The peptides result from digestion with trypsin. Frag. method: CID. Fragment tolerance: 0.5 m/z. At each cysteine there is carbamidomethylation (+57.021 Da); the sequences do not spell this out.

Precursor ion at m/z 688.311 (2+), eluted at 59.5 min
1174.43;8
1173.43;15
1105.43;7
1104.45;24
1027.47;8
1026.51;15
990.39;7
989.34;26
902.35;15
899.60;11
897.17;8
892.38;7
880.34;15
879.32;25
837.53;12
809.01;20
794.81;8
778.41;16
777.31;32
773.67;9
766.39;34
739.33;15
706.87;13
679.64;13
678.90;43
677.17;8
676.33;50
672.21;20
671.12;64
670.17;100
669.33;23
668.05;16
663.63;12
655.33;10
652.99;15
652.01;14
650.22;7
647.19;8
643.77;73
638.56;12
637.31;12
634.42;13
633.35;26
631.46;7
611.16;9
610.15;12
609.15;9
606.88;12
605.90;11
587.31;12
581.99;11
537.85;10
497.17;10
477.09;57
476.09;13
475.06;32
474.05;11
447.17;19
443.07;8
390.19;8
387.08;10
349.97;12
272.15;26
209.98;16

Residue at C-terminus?
That is arginine (R).

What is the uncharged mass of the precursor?
1374.607 Da. Working: subtract the proton mass 1.00728 from the m/z, then multiply by 2.

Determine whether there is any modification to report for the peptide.
No.

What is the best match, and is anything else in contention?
{"DYAFIEYSDPR": "almost certain"}

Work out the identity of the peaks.
- y2, 272.15
- y3, 387.08
- b4, 497.17
- b5, 610.15
- y5, 637.31
- parent-H2O++, 678.90
- b6, 739.33
- y6, 766.39
- y7, 879.32
- y7 isotope, 880.34
- b7, 902.35
- b8, 989.34
- b8 isotope, 990.39
- y8, 1026.51
- y8 isotope, 1027.47
- b9, 1104.45
- b9 isotope, 1105.43

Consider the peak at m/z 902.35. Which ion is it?
The peak at m/z 902.35 belongs to b7, i.e. the first 7 residues (DYAFIEY), charge 1+.

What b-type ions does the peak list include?
b4, b5, b6, b7, b8 and b9.